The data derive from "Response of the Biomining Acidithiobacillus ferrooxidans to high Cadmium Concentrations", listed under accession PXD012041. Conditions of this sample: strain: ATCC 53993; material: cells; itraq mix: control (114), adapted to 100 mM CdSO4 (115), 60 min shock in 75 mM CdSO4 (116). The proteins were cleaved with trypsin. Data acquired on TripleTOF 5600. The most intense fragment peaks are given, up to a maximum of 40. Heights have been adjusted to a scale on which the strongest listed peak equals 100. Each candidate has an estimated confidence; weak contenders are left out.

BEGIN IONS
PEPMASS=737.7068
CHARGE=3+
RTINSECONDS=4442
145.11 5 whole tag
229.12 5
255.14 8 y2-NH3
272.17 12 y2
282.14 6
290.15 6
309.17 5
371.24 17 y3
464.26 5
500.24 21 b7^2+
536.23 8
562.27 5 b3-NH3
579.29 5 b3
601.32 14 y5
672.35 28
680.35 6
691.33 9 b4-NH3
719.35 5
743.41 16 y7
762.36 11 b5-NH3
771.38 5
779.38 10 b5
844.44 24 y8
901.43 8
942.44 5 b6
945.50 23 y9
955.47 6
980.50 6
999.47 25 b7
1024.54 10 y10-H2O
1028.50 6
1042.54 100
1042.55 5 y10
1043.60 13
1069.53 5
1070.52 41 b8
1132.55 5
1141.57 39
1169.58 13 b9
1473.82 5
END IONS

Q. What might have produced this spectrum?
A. [+144.1021]-YRDEAYGAVPTTAATEVPR (prob. 99%)

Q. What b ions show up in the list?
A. b3, b5, b6, b7, b8 and b9.